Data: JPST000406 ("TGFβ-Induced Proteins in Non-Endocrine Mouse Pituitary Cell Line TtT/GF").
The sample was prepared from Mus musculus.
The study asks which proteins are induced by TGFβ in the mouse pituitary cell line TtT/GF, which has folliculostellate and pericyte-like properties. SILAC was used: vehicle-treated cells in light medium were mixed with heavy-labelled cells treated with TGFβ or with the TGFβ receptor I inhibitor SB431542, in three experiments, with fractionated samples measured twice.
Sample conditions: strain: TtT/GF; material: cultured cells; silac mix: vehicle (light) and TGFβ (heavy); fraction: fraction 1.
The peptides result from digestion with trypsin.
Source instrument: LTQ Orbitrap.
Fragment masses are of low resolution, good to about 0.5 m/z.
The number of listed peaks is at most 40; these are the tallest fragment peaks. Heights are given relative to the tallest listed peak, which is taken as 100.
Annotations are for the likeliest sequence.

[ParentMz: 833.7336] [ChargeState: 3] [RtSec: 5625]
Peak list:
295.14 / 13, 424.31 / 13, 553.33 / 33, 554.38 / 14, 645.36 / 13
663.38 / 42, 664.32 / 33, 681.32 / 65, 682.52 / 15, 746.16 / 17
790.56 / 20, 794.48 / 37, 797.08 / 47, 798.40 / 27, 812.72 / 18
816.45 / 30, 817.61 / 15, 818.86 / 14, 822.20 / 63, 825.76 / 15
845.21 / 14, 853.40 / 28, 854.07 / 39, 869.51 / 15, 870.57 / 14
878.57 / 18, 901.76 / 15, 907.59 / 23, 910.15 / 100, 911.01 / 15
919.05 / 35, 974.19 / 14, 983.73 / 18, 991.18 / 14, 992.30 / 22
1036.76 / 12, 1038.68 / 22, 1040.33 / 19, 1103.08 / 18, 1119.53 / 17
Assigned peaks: y2 (295.14); y3 (424.31); y4 (553.33); y4 M+1 (554.38); b6-H2O (645.36); b6 (663.38); y5 (681.32); y12-H2O²⁺ (746.16); y6 (794.48); b14²⁺ (797.08); b15²⁺ (853.40); b8 (878.57); y7 (907.59); b16²⁺ (910.15); y15²⁺ (919.05); b17²⁺ (974.19); y16²⁺ (983.73); b18²⁺ (1038.68); y17²⁺ (1040.33); b19²⁺ (1103.08); b10 or y19²⁺ (1119.53)
Rank 1: DFSALESQLQDTQELLQEENR[Label:13C(6)]
Match confidence: 0.99
Explained intensity: 60%
Source protein: Myosin-9 (Myh9, Q8VDD5)
Residues: 1302-1322
Observed mass: 2498.179 Da
Stretches of unproven order: D1-A4, S7-Q8, L9-E14, N20-R21